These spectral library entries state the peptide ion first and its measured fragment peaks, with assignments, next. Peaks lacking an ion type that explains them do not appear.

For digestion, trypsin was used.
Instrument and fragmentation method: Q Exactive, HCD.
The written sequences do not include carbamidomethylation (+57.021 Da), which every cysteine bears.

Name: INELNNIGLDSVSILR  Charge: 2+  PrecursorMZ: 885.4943
Peak: 175.119 / 1209 (y1); Peak: 200.139 / 458 (a2)
Peak: 211.108 / 652 (b2-NH3); Peak: 215.139 / 289 (internal EL-CO)
Peak: 216.098 / 289 (internal NE-CO); Peak: 226.082 / 386 (internal NE-H2O)
Peak: 228.134 / 3271 (b2); Peak: 229.093 / 534 (internal NN)
Peak: 243.134 / 191 (internal EL); Peak: 244.093 / 1537 (internal NE)
Peak: 288.203 / 727 (y2); Peak: 329.182 / 345 (a3)
Peak: 339.166 / 598 (b3-H2O); Peak: 340.150 / 627 (b3-NH3)
Peak: 342.177 / 677 (internal LNN); Peak: 357.177 / 4255 (b3)
Peak: 401.287 / 305 (y3); Peak: 453.236 / 202 (b4-NH3)
Peak: 455.262 / 225 (internal LNNI); Peak: 470.261 / 412 (b4)
Peak: 471.220 / 543 (internal NELN); Peak: 488.319 / 1116 (y4)
Peak: 567.277 / 288 (b5-NH3); Peak: 584.304 / 472 (b5)
Peak: 587.388 / 330 (y5); Peak: 674.419 / 2373 (y6)
Peak: 681.319 / 866 (b6-NH3); Peak: 698.347 / 634 (b6)
Peak: 789.446 / 1618 (y7); Peak: 794.403 / 374 (b7-NH3)
Peak: 811.432 / 406 (b7); Peak: 902.530 / 1020 (y8)
Peak: 941.541 / 274 (y9-H2O); Peak: 959.552 / 9999 (y9)
Peak: 1072.636 / 1949 (y10); Peak: 1169.658 / 277 (y11-NH3)
Peak: 1186.679 / 1783 (y11); Peak: 1283.699 / 615 (y12-NH3)
Peak: 1300.723 / 2932 (y12); Peak: 1396.781 / 203 (y13-NH3)
Peak: 1413.807 / 981 (y13); Peak: 1542.850 / 401 (y14)
Confidence in the match: 99%